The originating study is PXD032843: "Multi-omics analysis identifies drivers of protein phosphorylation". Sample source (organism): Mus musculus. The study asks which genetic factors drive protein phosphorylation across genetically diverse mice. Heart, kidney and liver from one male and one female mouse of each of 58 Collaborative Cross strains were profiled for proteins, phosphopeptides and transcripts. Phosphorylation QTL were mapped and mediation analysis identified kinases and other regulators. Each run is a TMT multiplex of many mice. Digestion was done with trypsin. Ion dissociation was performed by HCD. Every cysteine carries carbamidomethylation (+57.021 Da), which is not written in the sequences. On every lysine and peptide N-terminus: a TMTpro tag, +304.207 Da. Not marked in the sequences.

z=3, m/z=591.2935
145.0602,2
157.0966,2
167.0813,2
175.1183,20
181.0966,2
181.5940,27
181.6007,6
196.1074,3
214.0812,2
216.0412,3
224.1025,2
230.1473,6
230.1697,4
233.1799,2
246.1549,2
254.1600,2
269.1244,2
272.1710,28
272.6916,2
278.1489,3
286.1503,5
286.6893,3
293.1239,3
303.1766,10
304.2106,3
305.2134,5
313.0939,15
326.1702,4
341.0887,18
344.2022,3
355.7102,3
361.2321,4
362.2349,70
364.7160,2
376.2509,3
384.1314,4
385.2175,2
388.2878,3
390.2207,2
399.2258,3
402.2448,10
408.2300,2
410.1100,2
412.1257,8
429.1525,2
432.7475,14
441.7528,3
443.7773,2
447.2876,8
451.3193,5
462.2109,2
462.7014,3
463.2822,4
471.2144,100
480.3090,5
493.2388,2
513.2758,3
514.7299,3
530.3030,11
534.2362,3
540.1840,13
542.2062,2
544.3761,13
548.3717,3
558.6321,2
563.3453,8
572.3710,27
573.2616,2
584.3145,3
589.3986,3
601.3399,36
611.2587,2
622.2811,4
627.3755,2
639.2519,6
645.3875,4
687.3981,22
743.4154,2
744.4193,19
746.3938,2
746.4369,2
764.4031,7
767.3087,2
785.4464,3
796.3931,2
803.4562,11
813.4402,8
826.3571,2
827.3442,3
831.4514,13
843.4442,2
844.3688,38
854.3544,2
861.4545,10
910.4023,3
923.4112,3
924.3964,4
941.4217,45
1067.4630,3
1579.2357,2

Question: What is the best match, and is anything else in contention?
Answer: GPLDGSPY(+79.97)AQVQR
Assignment confidence: 99%

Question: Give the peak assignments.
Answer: 145.06 is int(GS), 175.12 is y1, 216.04 is imm. Y(ph), 286.15 is y2-NH3, 303.18 is y2, 305.21 is cleaved tag, 313.09 is int(PY(+79.97)-CO), 326.17 is int(PLD), 341.09 is int(PY(+79.97)), 362.23 is b1, 385.22 is y3-NH3, 402.24 is y3, 412.13 is int(PY(+79.97)A), 462.70 is y7-NH3++, 471.21 is y7++, 513.28 is y4-NH3, 514.73 is y8++, 530.30 is y4, 534.24 is y9-H2O++, 540.18 is int(PY(+79.97)AQ), 544.38 is a3, 558.63 is prec-H3PO4+++, 572.37 is b3, 584.31 is y5-NH3, 601.34 is y5, 639.25 is int(PY(+79.97)AQV), 687.40 is b4, 744.42 is b5, 767.31 is int(PY(+79.97)AQVQ), 803.46 is a6, 813.44 is b6-H2O, 827.34 is y6-NH3, 831.45 is b6, 844.37 is y6, 924.40 is y7-NH3, 941.42 is y7, 1067.46 is y9-H2O

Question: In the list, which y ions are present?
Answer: y1, y2, y3, y4, y5, y6, y7 and y8.

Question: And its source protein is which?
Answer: Tensin-2 (Tns2, Q8CGB6), residues 476 to 488.

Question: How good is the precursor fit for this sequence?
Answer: Taking 591.2948 as the calculated m/z, the error equals -2.2 ppm.

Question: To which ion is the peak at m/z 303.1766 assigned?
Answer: m/z 303.1766 corresponds to y2, i.e. the last 2 residues (QR), charge 1+.